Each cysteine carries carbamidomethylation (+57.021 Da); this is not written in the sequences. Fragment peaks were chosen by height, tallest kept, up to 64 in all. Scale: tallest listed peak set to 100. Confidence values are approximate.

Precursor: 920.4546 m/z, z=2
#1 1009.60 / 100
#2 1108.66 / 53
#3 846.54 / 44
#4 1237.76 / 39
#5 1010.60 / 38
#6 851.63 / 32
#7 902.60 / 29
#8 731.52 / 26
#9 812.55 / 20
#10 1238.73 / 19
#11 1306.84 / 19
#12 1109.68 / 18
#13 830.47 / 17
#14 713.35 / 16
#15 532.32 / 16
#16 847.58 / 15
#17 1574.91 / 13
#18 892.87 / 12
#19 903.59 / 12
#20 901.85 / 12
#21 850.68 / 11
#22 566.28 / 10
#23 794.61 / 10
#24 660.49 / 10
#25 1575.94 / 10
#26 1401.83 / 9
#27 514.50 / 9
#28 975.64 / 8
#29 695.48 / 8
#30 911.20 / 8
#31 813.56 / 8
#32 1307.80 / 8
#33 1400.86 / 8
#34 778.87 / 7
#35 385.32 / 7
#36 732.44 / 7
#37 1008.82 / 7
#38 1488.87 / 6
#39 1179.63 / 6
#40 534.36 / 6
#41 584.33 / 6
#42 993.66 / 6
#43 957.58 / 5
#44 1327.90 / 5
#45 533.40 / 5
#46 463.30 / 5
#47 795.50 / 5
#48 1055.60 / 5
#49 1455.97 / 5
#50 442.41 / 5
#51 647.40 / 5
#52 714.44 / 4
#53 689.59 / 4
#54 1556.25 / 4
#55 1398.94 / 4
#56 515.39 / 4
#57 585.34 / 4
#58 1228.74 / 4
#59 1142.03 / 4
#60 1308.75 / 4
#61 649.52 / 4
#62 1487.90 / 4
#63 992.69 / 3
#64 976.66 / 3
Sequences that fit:
#1 [+26.0157]-SSYVAPYYGQNAAPVAR	35%
Precursor neutral mass: 1838.895 Da
Annotated peaks:
#1 1009.60 / 100 [unknown]
#2 1108.66 / 53 [unknown]
#3 846.54 / 44 [unknown]
#4 1237.76 / 39 [unknown]
#5 1010.60 / 38 [unknown]
#6 851.63 / 32 [unknown]
#7 902.60 / 29 [unknown]
#8 731.52 / 26 [unknown]
#9 812.55 / 20 [unknown]
#10 1238.73 / 19 [unknown]
#11 1306.84 / 19 [y12]
#12 1109.68 / 18 [unknown]
#13 830.47 / 17 [unknown]
#14 713.35 / 16 [unknown]
#15 532.32 / 16 [unknown]
#16 847.58 / 15 [unknown]
#17 1574.91 / 13 [unknown]
#18 892.87 / 12 [unknown]
#19 903.59 / 12 [unknown]
#20 901.85 / 12 [unknown]
#21 850.68 / 11 [unknown]
#22 566.28 / 10 [y6-H2O]
#23 794.61 / 10 [b7]
#24 660.49 / 10 [unknown]
#25 1575.94 / 10 [unknown]
#26 1401.83 / 9 [unknown]
#27 514.50 / 9 [unknown]
#28 975.64 / 8 [unknown]
#29 695.48 / 8 [unknown]
#30 911.20 / 8 [p-H2O 2+]
#31 813.56 / 8 [unknown]
#32 1307.80 / 8 [y12 iso1]
#33 1400.86 / 8 [unknown]
#34 778.87 / 7 [unknown]
#35 385.32 / 7 [unknown]
#36 732.44 / 7 [unknown]
#37 1008.82 / 7 [unknown]
#38 1488.87 / 6 [unknown]
#39 1179.63 / 6 [unknown]
#40 534.36 / 6 [b5]
#41 584.33 / 6 [y6]
#42 993.66 / 6 [unknown]
#43 957.58 / 5 [b8]
#44 1327.90 / 5 [unknown]
#45 533.40 / 5 [unknown]
#46 463.30 / 5 [b4]
#47 795.50 / 5 [b7 iso1]
#48 1055.60 / 5 [unknown]
#49 1455.97 / 5 [unknown]
#50 442.41 / 5 [unknown]
#51 647.40 / 5 [unknown]
#52 714.44 / 4 [unknown]
#53 689.59 / 4 [y13 2+]
#54 1556.25 / 4 [unknown]
#55 1398.94 / 4 [unknown]
#56 515.39 / 4 [unknown]
#57 585.34 / 4 [unknown]
#58 1228.74 / 4 [unknown]
#59 1142.03 / 4 [unknown]
#60 1308.75 / 4 [unknown]
#61 649.52 / 4 [unknown]
#62 1487.90 / 4 [unknown]
#63 992.69 / 3 [unknown]
#64 976.66 / 3 [unknown]

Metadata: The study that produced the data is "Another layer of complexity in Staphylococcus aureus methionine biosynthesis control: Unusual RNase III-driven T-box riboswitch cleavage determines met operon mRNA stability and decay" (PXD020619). Sample from Staphylococcus aureus subsp. aureus str. Newman. Conditions of this sample: strain: Newman; material: cells; medium: chemically defined medium without methionine; treatment: methionine addition after methionine deprivation; dose: 10 mM methionine. Digest: trypsin. Expect fragment mass errors of up to 0.5 m/z.